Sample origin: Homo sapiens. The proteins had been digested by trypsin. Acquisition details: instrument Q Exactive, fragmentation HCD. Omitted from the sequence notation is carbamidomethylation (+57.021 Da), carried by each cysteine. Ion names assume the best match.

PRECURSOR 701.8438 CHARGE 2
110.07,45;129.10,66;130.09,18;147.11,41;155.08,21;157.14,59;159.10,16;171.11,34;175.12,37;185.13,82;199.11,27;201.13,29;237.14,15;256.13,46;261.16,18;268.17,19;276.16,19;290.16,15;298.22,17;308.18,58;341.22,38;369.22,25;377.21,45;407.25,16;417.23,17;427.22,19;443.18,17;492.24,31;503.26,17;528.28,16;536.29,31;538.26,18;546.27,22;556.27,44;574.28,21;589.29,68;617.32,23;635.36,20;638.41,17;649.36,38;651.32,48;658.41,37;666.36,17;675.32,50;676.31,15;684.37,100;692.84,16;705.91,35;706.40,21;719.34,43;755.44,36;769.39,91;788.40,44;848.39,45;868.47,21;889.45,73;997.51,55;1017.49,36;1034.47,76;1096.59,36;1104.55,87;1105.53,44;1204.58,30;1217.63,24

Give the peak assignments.
y1 (147.11), y2 (261.16), y4 (503.26), y6 (719.34), y7 (848.39), y8 (1034.47), y9²⁺ (574.28), y10 (1204.58), y11²⁺ (651.32), b2 (199.11), b3 (256.13), b4 (369.22), y1-H2O (129.10), y1-NH3 (130.09), a2 (171.11), a4 (341.22), precursor-H2O²⁺ (692.84), int(PGL) (268.17), imm W (159.10)

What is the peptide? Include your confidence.
#1 TPGLWESENQNK (confidence 99%)

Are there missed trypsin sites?
None.

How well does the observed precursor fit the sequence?
A theoretical m/z of 701.8335 puts the error at +14.7 ppm.